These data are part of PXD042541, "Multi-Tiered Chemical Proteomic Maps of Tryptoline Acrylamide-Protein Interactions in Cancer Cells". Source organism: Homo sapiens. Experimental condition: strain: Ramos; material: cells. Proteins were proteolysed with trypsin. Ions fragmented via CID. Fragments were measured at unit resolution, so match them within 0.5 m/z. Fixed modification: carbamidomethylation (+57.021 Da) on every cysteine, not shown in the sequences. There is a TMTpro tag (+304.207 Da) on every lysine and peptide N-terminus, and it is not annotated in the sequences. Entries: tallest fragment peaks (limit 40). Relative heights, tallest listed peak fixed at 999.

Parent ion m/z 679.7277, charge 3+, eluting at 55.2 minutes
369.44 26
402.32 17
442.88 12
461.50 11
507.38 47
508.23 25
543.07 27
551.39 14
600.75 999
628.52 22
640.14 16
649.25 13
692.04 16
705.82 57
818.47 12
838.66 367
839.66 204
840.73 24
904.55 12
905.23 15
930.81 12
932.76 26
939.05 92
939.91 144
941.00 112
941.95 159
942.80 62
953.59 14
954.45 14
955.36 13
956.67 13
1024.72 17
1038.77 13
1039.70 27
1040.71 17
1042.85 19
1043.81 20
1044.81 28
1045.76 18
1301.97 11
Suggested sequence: KFEADPLPENIR (firm)
Mods: only the fixed ones
Precursor error: +3.0 ppm
Bonds covered: 5 of 11
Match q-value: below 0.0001
Protein: Phosphatidylinositol 4-kinase type 2-beta (PI4K2B, Q8TCG2)
Position in protein: 272-283
Observed mass: 2036.161 Da
Order not fixed by the main ion series: F2-E3, P6-L7, P8-R12
Annotation: b5^2 600.75, y7 838.66, y7 13C 839.66, b7^2 705.82, b3^2 507.38, b4^2 543.07, b1^2 369.44, y5 628.52, y9 1024.72